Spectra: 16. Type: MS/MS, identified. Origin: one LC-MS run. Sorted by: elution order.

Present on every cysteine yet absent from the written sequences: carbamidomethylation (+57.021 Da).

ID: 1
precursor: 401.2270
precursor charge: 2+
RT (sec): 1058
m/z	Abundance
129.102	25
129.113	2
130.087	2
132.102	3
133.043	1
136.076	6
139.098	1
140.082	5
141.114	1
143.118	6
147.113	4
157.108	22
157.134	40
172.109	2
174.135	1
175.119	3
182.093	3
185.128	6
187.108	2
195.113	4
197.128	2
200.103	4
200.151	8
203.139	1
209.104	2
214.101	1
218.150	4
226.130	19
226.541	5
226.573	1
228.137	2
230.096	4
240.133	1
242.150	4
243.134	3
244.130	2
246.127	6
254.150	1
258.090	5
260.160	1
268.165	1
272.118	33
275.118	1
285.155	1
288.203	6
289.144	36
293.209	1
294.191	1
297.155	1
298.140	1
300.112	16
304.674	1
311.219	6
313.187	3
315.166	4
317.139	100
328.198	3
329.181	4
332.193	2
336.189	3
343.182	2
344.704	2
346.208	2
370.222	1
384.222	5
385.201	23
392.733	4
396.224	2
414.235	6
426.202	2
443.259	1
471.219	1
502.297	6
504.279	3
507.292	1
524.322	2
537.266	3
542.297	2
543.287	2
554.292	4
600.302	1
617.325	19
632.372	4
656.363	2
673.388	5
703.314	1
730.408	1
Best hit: AIDGVQAK
Confidence: probable, 85%
Chemical formula: C34H60N10O12
Monoisotopic mass: 800.4392 Da
Matched intensity: 21%
Observed mass: 800.439 Da
Matched peaks: 147.113 y_1, 218.150 y_2, 346.208 y_3, 502.297 y_5, 617.325 y_6, 730.408 y_7, 185.128 b_2, 129.102 y_1-H2O, 130.087 y_1-NH3, 328.198 y_3-H2O, 329.181 y_3-NH3, 600.302 y_6-NH3, 157.134 a_2

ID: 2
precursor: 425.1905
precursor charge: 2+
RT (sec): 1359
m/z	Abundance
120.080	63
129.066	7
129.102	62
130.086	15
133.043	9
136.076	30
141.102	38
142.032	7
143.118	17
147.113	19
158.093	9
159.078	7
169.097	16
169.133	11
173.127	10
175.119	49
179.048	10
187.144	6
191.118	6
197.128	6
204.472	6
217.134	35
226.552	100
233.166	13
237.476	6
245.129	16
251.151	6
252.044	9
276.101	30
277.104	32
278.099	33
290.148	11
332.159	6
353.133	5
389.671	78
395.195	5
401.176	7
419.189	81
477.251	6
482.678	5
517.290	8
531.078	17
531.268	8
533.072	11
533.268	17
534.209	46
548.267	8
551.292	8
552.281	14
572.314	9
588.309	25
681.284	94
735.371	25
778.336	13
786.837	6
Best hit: APFDERD
Confidence: secure, 99%
Chemical formula: C36H52N10O14
Monoisotopic mass: 848.3664 Da
Matched intensity: 37%
Observed mass: 848.366 Da
Matched peaks: 290.148 y_2, 419.189 y_3, 534.209 y_4, 681.284 y_5, 778.336 y_6, 389.671 y_6 2+, 169.097 b_2, 401.176 y_3-H2O, 141.102 a_2, 120.080 imm. F

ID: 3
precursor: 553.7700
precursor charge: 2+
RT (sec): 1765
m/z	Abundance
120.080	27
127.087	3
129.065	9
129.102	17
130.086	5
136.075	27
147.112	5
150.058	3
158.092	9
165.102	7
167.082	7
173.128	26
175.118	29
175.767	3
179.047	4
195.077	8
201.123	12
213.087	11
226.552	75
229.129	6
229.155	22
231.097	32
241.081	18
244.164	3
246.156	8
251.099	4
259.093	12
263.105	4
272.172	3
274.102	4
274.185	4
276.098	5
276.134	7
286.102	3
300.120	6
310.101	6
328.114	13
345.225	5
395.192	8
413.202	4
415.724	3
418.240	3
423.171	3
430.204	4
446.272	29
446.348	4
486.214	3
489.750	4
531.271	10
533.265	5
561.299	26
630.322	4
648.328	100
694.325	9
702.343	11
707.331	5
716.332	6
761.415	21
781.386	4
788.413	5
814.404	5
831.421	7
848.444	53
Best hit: EESLSDTVAR
Confidence: secure, 99%
Chemical formula: C44H75N13O20
Monoisotopic mass: 1105.5251 Da
Matched intensity: 53%
Observed mass: 1105.525 Da
Matched peaks: 175.118 y_1, 246.156 y_2, 345.225 y_3, 446.272 y_4, 561.299 y_5, 648.328 y_6, 761.415 y_7, 848.444 y_8, 259.093 b_2, 158.092 y_1-NH3, 229.129 y_2-NH3, 630.322 y_6-H2O, 831.421 y_8-NH3, 415.724 y_8-H2O 2+, 241.081 b_2-H2O, 328.114 b_3-H2O, 231.097 a_2, 173.128 int SL-CO, 201.123 int SL

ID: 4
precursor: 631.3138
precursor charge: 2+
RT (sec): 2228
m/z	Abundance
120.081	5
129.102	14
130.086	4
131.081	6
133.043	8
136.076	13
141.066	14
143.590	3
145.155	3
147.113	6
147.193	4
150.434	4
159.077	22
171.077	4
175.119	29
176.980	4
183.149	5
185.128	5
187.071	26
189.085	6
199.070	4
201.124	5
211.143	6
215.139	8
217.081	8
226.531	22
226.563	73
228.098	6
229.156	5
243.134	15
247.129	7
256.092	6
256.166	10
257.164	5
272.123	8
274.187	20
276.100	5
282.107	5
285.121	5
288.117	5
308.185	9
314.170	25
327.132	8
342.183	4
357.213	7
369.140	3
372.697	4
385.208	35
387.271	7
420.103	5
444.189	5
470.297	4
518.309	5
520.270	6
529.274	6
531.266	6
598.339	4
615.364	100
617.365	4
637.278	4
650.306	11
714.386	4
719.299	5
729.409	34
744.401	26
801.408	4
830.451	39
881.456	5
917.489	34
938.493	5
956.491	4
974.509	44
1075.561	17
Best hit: ADTGSTNPMIVR
Confidence: secure, 99%
Chemical formula: C51H88N16O19S
Monoisotopic mass: 1260.6132 Da
Matched intensity: 49%
Observed mass: 1260.613 Da
Matched peaks: 175.119 y_1, 274.187 y_2, 387.271 y_3, 518.309 y_4, 615.364 y_5, 729.409 y_6, 830.451 y_7, 917.489 y_8, 974.509 y_9, 1075.561 y_10, 187.071 b_2, 288.117 b_3, 257.164 y_2-NH3, 598.339 y_5-NH3, 956.491 y_9-H2O, 529.274 y_10-H2O 2+, 327.132 b_4-H2O, 159.077 a_2, 171.077 int ST-H2O, 189.085 int ST, 199.070 int DT-H2O, 217.081 int DT, 342.183 int PMI, 444.189 int TNPM

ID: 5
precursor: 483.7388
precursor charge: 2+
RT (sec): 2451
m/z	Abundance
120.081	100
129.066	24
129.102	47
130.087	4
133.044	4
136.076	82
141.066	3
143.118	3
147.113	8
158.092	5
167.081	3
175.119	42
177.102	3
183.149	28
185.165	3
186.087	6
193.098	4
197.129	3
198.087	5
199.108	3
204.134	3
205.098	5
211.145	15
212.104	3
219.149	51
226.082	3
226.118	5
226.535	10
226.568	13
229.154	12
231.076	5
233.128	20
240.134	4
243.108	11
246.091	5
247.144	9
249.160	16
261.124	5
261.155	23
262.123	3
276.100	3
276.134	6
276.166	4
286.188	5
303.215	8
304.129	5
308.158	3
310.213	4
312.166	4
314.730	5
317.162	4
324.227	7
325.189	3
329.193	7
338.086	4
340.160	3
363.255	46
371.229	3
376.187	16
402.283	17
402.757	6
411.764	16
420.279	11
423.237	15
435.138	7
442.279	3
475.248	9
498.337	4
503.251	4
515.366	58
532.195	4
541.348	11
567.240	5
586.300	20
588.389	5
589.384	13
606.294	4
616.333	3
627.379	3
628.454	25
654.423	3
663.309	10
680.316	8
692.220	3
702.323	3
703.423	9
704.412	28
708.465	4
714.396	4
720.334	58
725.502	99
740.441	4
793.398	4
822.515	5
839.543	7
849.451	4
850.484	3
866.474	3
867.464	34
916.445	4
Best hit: VFGGMVDGGK
Confidence: secure, 99%
Chemical formula: C42H67N11O13S
Monoisotopic mass: 965.4641 Da
Matched intensity: 28%
Observed mass: 965.463 Da
Matched peaks: 147.113 y_1, 204.134 y_2, 261.155 y_3, 376.187 y_4, 475.248 y_5, 606.294 y_6, 663.309 y_7, 720.334 y_8, 247.144 b_2, 129.102 y_1-H2O, 130.087 y_1-NH3, 702.323 y_8-H2O, 219.149 a_2, 276.166 a_3, 246.091 int GGM, 120.081 imm. F

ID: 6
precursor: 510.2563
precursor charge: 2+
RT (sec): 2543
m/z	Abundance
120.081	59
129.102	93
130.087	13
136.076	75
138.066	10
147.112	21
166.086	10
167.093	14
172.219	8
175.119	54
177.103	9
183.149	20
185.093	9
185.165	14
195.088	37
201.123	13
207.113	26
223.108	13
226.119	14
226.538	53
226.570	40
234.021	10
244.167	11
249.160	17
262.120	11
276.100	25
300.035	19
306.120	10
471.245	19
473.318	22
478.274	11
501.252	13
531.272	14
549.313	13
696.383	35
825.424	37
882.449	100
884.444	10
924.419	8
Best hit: HGEFAFVGR
Confidence: secure, 99%
Chemical formula: C47H66N14O12
Monoisotopic mass: 1018.4985 Da
Matched intensity: 39%
Observed mass: 1018.498 Da
Matched peaks: 175.119 y_1, 478.274 y_4, 549.313 y_5, 696.383 y_6, 825.424 y_7, 882.449 y_8, 195.088 b_2, 306.120 b_3-H2O, 167.093 a_2, 501.252 precursor-H2O 2+, 120.081 imm. F

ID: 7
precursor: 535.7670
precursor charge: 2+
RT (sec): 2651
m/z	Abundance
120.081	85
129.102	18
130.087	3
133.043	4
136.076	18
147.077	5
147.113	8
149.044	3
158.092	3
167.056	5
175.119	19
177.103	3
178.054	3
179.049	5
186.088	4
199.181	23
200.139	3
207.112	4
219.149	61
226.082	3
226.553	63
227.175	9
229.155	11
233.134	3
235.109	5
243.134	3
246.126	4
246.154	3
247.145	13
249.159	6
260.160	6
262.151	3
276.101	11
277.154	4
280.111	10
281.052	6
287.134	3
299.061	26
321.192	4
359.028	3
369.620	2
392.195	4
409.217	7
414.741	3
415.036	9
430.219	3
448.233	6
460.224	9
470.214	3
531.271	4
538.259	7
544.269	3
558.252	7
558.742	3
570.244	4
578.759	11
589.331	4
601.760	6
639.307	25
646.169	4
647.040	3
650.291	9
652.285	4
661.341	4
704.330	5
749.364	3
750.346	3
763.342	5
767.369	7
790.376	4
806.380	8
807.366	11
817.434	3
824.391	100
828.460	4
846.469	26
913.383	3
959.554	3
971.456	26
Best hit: VFGQTEFSR
Confidence: secure, 99%
Chemical formula: C48H71N13O15
Monoisotopic mass: 1069.5193 Da
Matched intensity: 48%
Observed mass: 1069.519 Da
Matched peaks: 175.119 y_1, 262.151 y_2, 409.217 y_3, 538.259 y_4, 639.307 y_5, 767.369 y_6, 824.391 y_7, 971.456 y_8, 247.145 b_2, 158.092 y_1-NH3, 392.195 y_3-NH3, 749.364 y_6-H2O, 750.346 y_6-NH3, 806.380 y_7-H2O, 807.366 y_7-NH3, 219.149 a_2, 186.088 int GQ, 207.112 int FS-CO, 235.109 int FS, 287.134 int GQT, 120.081 imm. F

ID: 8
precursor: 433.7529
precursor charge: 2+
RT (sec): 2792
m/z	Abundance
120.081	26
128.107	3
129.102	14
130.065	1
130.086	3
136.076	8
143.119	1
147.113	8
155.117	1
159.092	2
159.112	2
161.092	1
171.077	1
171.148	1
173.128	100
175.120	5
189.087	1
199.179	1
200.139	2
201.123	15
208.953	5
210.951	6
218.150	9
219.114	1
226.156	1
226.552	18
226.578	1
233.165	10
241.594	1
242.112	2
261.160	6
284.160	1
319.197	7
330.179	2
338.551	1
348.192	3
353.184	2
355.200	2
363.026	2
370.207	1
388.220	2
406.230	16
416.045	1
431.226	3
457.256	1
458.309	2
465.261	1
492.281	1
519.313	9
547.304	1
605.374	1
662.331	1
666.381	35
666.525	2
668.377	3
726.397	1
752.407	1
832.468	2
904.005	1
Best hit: SIFLSTAK
Confidence: secure, 99%
Chemical formula: C40H67N9O12
Monoisotopic mass: 865.4909 Da
Matched intensity: 74%
Observed mass: 865.491 Da
Matched peaks: 147.113 y_1, 218.150 y_2, 319.197 y_3, 406.230 y_4, 519.313 y_5, 666.381 y_6, 201.123 b_2, 348.192 b_3, 129.102 y_1-H2O, 130.086 y_1-NH3, 200.139 y_2-H2O, 388.220 y_4-H2O, 330.179 b_3-H2O, 173.128 a_2, 161.092 int ST-CO, 171.077 int ST-H2O, 189.087 int ST, 233.165 int IF-CO, 261.160 int IF, 120.081 imm. F

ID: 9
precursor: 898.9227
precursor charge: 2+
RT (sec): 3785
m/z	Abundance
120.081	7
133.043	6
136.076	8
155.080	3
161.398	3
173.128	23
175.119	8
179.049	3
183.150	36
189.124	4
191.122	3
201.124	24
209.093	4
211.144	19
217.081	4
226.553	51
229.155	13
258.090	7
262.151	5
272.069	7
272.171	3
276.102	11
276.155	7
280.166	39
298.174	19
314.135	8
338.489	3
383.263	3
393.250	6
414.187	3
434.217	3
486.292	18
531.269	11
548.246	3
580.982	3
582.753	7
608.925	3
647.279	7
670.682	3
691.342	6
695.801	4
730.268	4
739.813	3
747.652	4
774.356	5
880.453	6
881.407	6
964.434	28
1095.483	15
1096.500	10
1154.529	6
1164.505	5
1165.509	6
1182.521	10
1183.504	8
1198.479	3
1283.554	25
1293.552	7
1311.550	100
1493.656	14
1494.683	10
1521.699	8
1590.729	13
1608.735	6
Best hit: IYREETGDMSEPISIG
Confidence: probable, 90%
Chemical formula: C76H121N19O29S
Monoisotopic mass: 1795.8298 Da
Matched intensity: 50%
Observed mass: 1795.831 Da
Matched peaks: 189.124 y_2, 276.155 y_3, 486.292 y_5, 691.342 b_5, 964.434 b_8, 1095.483 b_9, 548.246 b_9 2+, 1182.521 b_10, 1311.550 b_11, 1521.699 b_13, 1608.735 b_14, 1164.505 b_10-H2O, 582.753 b_10-H2O 2+, 1293.552 b_11-H2O, 647.279 b_11-H2O 2+, 695.801 b_12-H2O 2+, 1590.729 b_14-H2O, 1283.554 a_11, 280.166 int PIS-H2O, 298.174 int PIS, 314.135 int SEP, 136.076 imm. Y, 1165.509 b_10-H2O M+1

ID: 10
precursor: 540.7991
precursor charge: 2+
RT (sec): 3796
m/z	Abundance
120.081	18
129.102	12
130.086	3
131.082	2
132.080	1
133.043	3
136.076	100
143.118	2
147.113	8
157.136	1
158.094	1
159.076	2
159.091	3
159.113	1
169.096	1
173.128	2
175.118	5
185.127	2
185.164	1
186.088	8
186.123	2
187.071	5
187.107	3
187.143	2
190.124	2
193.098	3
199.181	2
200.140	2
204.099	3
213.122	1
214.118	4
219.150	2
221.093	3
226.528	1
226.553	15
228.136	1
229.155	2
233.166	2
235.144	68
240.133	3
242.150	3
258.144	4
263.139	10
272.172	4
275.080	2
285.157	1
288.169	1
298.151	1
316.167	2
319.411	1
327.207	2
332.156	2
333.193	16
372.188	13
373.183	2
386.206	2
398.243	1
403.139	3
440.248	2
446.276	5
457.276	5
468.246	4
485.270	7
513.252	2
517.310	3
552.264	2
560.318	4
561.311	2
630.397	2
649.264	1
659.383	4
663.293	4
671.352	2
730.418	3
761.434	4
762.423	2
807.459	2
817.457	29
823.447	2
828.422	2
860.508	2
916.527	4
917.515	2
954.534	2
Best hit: YVSAVNIWK selected as M+1
Confidence: secure, 99%
Chemical formula: C52H78N12O13
Monoisotopic mass: 1078.5811 Da
Matched intensity: 66%
Observed mass: 1079.584 Da (M+1 peak)
Matched peaks: 147.113 y_1, 333.193 y_2, 446.276 y_3, 560.318 y_4, 659.383 y_5, 730.418 y_6, 817.457 y_7, 916.527 y_8, 263.139 b_2, 129.102 y_1-H2O, 130.086 y_1-NH3, 316.167 y_2-NH3, 332.156 b_3-H2O, 235.144 a_2, 131.082 int SA-CO, 159.076 int SA, 159.113 int VS-CO, 169.096 int VS-H2O, 186.123 int VN-CO, 187.107 int VS, 200.140 int NI-CO, 214.118 int VN, 228.136 int NI, 240.133 int VSA-H2O, 258.144 int VSA, 285.157 int AVN, 372.188 int SAVN, 136.076 imm. Y, 159.091 imm. W

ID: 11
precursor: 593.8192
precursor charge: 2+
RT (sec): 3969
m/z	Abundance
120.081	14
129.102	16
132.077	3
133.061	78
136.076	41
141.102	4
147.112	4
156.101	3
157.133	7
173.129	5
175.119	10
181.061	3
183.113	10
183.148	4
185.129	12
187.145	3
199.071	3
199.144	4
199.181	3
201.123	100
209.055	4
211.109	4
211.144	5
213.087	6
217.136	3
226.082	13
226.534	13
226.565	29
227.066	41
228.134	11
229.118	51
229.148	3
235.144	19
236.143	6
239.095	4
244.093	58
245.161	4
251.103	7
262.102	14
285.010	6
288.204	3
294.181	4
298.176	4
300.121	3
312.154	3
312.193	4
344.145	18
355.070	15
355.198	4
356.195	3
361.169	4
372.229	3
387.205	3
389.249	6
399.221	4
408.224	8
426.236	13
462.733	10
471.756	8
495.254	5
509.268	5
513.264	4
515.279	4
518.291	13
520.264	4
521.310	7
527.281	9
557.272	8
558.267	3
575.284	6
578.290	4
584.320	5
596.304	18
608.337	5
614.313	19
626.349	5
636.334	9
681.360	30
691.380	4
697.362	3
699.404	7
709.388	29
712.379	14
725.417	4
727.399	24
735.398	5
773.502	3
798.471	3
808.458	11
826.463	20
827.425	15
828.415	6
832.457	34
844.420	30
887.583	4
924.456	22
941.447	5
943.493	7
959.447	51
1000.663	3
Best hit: TPLSGASIVVEN
Confidence: secure, 99%
Chemical formula: C51H87N13O19
Monoisotopic mass: 1185.6241 Da
Matched intensity: 29%
Observed mass: 1185.624 Da
Matched peaks: 133.061 y_1, 262.102 y_2, 361.169 y_3, 312.193 b_3, 399.221 b_4, 527.281 b_6, 614.313 b_7, 727.399 b_8, 826.463 b_9, 244.093 y_2-H2O, 344.145 y_3-NH3, 294.181 b_3-H2O, 509.268 b_6-H2O, 596.304 b_7-H2O, 709.388 b_8-H2O, 808.458 b_9-H2O, 699.404 a_8, 798.471 a_9, 298.176 int PLS, 355.198 int PLSG, 426.236 int PLSGA, 513.264 int PLSGAS

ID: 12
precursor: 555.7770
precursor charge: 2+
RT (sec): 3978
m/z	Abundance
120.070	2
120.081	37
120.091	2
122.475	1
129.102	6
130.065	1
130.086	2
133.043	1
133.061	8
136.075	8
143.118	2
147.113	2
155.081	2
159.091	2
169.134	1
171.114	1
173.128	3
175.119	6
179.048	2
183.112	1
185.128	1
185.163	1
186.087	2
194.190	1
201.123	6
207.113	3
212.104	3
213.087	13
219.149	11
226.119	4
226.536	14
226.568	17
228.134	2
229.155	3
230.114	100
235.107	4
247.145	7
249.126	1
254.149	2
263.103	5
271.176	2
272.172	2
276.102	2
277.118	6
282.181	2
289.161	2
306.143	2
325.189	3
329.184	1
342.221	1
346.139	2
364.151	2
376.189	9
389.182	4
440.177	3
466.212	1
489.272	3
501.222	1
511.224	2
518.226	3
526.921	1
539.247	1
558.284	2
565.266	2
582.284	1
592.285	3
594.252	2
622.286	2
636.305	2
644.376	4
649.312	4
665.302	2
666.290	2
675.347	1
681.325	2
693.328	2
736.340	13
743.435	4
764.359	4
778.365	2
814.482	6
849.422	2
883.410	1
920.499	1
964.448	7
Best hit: VFEYAATVPN
Confidence: secure, 99%
Chemical formula: C52H75N11O16
Monoisotopic mass: 1109.5393 Da
Matched intensity: 56%
Observed mass: 1109.539 Da
Matched peaks: 133.061 y_1, 230.114 y_2, 329.184 y_3, 247.145 b_2, 376.189 b_3, 539.247 b_4, 681.325 b_6, 212.104 y_2-H2O, 213.087 y_2-NH3, 764.359 b_7-H2O, 219.149 a_2, 173.128 int TV-CO, 183.112 int TV-H2O, 201.123 int TV, 207.113 int YA-CO, 235.107 int YA, 277.118 int FE, 306.143 int YAA, 346.139 int EYA-H2O, 364.151 int EYA, 120.081 imm. F, 136.075 imm. Y

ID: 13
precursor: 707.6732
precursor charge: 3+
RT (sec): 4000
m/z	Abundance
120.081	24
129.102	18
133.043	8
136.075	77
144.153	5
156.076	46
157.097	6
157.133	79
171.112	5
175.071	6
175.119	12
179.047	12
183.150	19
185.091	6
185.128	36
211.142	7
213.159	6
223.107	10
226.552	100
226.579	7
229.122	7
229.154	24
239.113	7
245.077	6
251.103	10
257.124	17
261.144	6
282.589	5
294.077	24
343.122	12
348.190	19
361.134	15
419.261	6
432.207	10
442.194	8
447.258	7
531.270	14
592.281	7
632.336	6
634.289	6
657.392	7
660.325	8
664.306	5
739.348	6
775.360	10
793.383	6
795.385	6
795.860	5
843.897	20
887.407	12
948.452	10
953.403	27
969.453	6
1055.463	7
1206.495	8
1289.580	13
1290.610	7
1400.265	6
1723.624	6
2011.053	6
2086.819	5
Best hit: AIYSPSNVGHFGLASEAYTH
Confidence: probable, 90%
Chemical formula: C96H137N25O30
Monoisotopic mass: 2119.9963 Da
Matched intensity: 47%
Observed mass: 2119.998 Da
Matched peaks: 156.076 y_1, 257.124 y_2, 948.452 y_9, 1289.580 y_12, 843.897 y_16 2+, 887.407 y_17 2+, 185.128 b_2, 348.190 b_3, 239.113 y_2-H2O, 157.133 a_2, 129.102 int VG-CO, 157.097 int VG, 171.112 int GL, 185.091 int SP, 223.107 int YS-CO, 251.103 int YS, 592.281 int PSNVGH, 120.081 imm. F, 136.075 imm. Y

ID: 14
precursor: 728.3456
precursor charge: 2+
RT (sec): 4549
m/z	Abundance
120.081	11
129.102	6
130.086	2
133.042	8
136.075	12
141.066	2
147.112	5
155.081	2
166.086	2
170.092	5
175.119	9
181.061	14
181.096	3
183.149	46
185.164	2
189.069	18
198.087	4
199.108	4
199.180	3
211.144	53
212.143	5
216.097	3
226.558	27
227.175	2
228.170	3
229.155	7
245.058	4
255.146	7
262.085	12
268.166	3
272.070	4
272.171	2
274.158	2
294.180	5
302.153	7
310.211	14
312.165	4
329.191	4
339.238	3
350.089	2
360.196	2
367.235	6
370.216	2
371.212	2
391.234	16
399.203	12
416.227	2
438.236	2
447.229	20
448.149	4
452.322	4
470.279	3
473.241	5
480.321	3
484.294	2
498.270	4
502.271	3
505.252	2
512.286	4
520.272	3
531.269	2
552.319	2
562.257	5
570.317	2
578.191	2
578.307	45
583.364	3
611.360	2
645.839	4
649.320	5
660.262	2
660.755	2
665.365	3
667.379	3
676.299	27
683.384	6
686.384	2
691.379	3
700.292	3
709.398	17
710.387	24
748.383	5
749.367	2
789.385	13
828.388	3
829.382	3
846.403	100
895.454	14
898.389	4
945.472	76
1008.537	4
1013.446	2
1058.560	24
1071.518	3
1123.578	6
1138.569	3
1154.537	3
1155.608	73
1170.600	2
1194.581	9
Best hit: NM[+15.9949]ADIFVEEPFK
Confidence: probable, 90%
Chemical formula: C66H98N14O21S
Monoisotopic mass: 1454.6752 Da
Matched intensity: 11%
Observed mass: 1454.677 Da
Matched peaks: 147.112 y_1, 294.180 y_2, 391.234 y_3, 520.272 y_4, 649.320 y_5, 748.383 y_6, 895.454 y_7, 1008.537 y_8, 262.085 b_2, 448.149 b_4, 129.102 y_1-H2O, 130.086 y_1-NH3, 502.271 y_4-H2O, 198.087 b_2-CH4SO, 245.058 b_2-NH3, 120.081 imm. F

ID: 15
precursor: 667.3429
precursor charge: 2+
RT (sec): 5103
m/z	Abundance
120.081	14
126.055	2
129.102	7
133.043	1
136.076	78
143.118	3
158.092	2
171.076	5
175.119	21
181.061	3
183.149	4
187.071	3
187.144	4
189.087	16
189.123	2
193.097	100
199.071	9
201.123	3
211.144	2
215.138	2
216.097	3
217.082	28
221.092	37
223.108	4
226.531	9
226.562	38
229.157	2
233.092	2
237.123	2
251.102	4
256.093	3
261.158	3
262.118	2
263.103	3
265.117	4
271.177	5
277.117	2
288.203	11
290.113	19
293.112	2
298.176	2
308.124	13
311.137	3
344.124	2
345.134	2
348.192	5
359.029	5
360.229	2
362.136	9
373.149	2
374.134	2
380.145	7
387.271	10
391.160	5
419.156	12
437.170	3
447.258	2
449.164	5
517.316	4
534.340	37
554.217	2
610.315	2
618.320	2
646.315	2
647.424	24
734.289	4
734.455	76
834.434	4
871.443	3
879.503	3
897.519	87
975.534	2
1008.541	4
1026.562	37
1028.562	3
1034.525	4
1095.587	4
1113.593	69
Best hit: GYSEYSIFVLR
Confidence: secure, 99%
Chemical formula: C63H92N14O18
Monoisotopic mass: 1332.6714 Da
Matched intensity: 83%
Observed mass: 1332.671 Da
Matched peaks: 175.119 y_1, 288.203 y_2, 387.271 y_3, 534.340 y_4, 647.424 y_5, 734.455 y_6, 897.519 y_7, 1026.562 y_8, 1113.593 y_9, 221.092 b_2, 308.124 b_3, 437.170 b_4, 158.092 y_1-NH3, 271.177 y_2-NH3, 517.316 y_4-NH3, 879.503 y_7-H2O, 1008.541 y_8-H2O, 1095.587 y_9-H2O, 290.113 b_3-H2O, 419.156 b_4-H2O, 193.097 a_2, 189.087 int SE-CO, 199.071 int SE-H2O, 201.123 int SI, 217.082 int SE, 223.108 int YS-CO, 233.092 int YS-H2O, 251.102 int YS, 261.158 int IF, 265.117 int EY-CO, 293.112 int EY, 348.192 int SIF, 360.229 int IFV, 362.136 int YSE-H2O, 380.145 int YSE, 447.258 int SIFV, 120.081 imm. F, 136.076 imm. Y

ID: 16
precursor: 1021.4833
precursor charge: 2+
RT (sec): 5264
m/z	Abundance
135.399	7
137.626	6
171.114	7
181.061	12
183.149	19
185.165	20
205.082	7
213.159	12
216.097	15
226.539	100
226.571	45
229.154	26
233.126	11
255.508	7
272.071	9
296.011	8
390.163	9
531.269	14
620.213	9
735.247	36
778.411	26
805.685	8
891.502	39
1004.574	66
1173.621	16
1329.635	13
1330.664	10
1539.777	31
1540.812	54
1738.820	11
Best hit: IVELADHILPYEDDDVAD
Confidence: probable, 90%
Chemical formula: C90H136N20O34
Monoisotopic mass: 2040.9528 Da
Matched intensity: 33%
Observed mass: 2040.952 Da
Matched peaks: 205.082 y_2, 213.159 b_2, 778.411 b_7, 891.502 b_8, 1004.574 b_9, 1738.820 b_15, 185.165 a_2, 735.247 int PYEDDD

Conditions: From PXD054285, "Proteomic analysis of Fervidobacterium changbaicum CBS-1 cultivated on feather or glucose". The sample originates from Fervidobacterium changbaicum. Conditions of this sample: strain: CBS-1; genome: CP026721. Digestion was done with trypsin. MS used: Orbitrap Exploris 480.